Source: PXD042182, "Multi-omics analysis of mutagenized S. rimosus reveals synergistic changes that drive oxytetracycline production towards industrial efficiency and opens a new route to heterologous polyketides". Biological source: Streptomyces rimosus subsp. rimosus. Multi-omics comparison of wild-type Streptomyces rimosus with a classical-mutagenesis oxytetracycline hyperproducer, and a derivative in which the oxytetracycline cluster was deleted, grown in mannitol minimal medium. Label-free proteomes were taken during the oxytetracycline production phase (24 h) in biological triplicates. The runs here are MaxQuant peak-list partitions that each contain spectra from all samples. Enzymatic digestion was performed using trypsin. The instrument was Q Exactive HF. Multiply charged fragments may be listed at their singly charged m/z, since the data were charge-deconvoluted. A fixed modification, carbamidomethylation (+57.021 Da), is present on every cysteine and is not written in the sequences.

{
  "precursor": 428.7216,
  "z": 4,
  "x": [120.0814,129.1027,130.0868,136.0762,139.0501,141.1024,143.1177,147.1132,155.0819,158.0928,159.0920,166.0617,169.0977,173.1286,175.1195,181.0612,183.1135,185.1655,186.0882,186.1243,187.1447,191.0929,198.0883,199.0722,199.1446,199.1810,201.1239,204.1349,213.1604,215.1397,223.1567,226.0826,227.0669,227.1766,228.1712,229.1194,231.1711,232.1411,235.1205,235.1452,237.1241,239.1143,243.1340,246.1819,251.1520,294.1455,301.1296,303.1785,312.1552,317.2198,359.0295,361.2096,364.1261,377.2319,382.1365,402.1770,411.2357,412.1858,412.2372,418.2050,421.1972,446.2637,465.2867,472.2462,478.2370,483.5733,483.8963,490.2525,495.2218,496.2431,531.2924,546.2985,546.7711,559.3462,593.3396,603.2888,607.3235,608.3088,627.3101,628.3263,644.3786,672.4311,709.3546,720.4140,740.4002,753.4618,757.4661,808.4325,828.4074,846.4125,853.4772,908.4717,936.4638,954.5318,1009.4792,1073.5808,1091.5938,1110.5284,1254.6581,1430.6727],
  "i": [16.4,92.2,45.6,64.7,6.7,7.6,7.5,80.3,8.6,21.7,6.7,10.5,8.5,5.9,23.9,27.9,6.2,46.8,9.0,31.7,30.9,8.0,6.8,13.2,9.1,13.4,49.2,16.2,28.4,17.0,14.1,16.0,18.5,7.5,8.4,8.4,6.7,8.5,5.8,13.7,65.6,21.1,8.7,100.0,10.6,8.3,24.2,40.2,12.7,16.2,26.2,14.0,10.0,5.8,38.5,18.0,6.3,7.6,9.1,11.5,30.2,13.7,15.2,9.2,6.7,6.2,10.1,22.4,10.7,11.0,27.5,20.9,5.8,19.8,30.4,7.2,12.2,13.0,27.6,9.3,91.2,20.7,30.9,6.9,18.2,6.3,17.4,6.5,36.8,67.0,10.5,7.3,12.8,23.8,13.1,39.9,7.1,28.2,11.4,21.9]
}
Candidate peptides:
#1 QDITYHTLLHEDVK	confident
Molecular formula: C76H118N20O25
Theoretical neutral mass: 1710.8577 Da
Precursor mass error: -0.2 ppm
Cleavages seen: 10 of 13
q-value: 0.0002
Source protein: Citrate synthase (gltA2, A0ABY3Z882)
Position in protein: 110-123
Species: Streptomyces rimosus
Precursor neutral mass: 1710.857 Da
Identified fragments: 129.1027 y1-H2O | 130.0868 y1-NH3 | 136.0762 immonium Y | 147.1132 y1 | 226.0826 b2-H2O | 227.0669 b2-NH3 | 228.1712 y2-H2O | 246.1819 y2 | 361.2096 y3 | 364.1261 int. HED-H2O | 382.1365 int. HED | 402.1770 int. TYH | 421.1972 b7-H2O++ | 465.2867 int. HTLL | 472.2462 y4-H2O | 478.2370 b8-NH3++ | 490.2525 y4 | 495.2218 int. LHED | 546.2985 y9++ | 603.2888 b5-H2O | 627.3101 y5 | 740.4002 y6 | 853.4772 y7 | 954.5318 y8 | 1073.5808 y9-H2O | 1091.5938 y9 | 1254.6581 y10